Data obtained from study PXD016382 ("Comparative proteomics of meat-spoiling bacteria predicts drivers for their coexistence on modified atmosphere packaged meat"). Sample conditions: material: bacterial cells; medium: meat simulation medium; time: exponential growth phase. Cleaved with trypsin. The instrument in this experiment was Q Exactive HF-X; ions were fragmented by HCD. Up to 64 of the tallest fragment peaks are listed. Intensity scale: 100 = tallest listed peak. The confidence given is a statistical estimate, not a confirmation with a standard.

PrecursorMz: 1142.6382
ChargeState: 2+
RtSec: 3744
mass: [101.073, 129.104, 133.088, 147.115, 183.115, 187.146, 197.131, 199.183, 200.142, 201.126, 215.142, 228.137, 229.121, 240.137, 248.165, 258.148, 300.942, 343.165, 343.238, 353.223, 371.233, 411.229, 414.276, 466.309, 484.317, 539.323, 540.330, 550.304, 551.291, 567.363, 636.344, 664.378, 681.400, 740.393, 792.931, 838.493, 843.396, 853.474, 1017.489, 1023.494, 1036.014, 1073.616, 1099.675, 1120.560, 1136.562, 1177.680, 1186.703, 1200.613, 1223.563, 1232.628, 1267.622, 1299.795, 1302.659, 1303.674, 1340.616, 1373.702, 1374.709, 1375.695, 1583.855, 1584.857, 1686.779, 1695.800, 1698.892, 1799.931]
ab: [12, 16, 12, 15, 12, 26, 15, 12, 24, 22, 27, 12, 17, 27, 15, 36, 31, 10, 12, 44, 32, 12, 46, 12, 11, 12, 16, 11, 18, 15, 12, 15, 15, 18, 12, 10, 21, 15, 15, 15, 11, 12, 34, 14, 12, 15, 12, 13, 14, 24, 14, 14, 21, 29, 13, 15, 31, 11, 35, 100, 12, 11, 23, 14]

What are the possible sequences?
GVTILTDPIVASTYLTDLYTK 0.99

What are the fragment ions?
y1 147.115 | y2 248.165 | y3 411.229 | y6 740.393 | y7 853.474 | y12 1374.709 | y14 1584.857 | y14++ 792.931 | b3 258.148 | b4 371.233 | b5 484.317 | b3-H2O 240.137 | b4-H2O 353.223 | b5-H2O 466.309 | b6-H2O 567.363 | a2 129.104 | a4 343.238

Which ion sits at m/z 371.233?
m/z 371.233, ion b4, the first 4 residues (GVTI), charge 1+.

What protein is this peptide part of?
Phosphoribosylamine--glycine ligase (purD, A0ABM9UYH0, Leuconostoc gasicomitatum), residues 154 to 174.

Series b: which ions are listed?
b3, b4 and b5.

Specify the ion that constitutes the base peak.
You are looking at y14 at m/z 1584.857, which corresponds to the last 14 residues (PIVASTYLTDLYTK), charge 1+.